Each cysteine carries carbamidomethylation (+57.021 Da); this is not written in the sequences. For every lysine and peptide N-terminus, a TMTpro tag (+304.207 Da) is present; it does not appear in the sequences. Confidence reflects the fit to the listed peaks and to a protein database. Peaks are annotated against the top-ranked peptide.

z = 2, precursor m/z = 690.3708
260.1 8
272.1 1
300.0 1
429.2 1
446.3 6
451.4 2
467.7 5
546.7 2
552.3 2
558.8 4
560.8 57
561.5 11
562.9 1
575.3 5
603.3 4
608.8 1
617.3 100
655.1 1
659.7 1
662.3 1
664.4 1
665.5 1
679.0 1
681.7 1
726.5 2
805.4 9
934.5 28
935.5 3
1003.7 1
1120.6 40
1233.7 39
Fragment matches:
- y2 +IQ, 260.1
- y3 +W, 446.3
- y4 +E, 575.3
- b4, 805.4
- b5 +E, 934.5
- b6 +W, 1120.6
- b7 +I, 1233.7
- a3, 664.4
- b5 13C, 935.5
Interpretation: CLNIEWIQ
Assignment confidence: 0.99
Next best: none
Mods: only the fixed ones
Explained intensity: 40%
Bonds covered: 4 of 7
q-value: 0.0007
Source protein: Prolyl endopeptidase (Prep, Q9QUR6)
Order taken from the database: C1-I4

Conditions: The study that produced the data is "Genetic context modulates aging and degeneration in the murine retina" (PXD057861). Derived from Mus musculus. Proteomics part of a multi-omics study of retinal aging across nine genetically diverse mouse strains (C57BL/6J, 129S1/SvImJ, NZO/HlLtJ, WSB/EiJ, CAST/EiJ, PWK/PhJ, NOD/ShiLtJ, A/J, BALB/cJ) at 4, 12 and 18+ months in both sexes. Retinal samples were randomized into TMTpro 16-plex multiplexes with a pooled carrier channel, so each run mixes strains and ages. Conditions of this sample: material: retina; mixed conditions: nine mouse strains at 4, 12 and 18 months, both sexes, plus pooled carrier channel. Cleaved with trypsin. Peptides were fragmented with CID and the spectra were recorded on Orbitrap Eclipse. Fragment m/z values are accurate only to about 0.5.